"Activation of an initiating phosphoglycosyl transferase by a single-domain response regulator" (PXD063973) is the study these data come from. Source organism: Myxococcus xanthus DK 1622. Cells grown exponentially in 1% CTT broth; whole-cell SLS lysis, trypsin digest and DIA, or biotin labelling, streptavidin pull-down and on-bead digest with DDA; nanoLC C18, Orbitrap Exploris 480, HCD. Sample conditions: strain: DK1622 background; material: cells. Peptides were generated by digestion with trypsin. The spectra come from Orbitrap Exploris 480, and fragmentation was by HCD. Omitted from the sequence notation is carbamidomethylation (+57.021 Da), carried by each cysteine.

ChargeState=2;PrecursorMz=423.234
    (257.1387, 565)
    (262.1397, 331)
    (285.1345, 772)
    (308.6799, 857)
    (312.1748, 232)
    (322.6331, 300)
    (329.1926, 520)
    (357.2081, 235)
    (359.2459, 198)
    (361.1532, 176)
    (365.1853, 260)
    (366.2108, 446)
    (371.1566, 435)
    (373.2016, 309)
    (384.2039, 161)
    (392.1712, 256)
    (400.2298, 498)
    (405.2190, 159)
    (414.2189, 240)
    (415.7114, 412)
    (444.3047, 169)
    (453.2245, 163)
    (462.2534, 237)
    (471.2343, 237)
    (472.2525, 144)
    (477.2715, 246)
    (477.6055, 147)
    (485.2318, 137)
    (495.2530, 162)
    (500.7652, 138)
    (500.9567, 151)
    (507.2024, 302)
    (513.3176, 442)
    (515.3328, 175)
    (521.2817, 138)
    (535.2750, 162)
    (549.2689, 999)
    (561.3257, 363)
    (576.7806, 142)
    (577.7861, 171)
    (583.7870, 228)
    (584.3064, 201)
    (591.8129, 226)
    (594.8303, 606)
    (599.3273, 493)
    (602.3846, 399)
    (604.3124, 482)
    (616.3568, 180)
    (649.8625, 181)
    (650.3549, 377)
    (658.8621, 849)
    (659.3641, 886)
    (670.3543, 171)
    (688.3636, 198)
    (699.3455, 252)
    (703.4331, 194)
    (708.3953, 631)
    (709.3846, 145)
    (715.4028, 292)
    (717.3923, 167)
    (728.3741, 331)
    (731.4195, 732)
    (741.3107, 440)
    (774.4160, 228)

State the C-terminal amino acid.
K (lysine).

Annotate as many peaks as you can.
285.1345: b2, 708.3953: y6, 257.1387: a2, 561.3257: y5, 262.1397: y2, 699.3455: b6, 414.2189: precursor-H2O(2+), 462.2534: y4, 471.2343: b4, 357.2081: y3-H2O, 453.2245: b4-H2O, 384.2039: b3

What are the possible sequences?
HFVSLDK
Match confidence: 0.90
Runners-up: none

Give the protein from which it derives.
L-serine dehydratase (sdaA, Q1CZ56), residues 424 to 430.

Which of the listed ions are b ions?
b2, b3, b4 and b6.

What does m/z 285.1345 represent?
That peak, m/z 285.1345, is b2: the first 2 residues (HF), charge 1+.

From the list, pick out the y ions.
y2, y4, y5 and y6.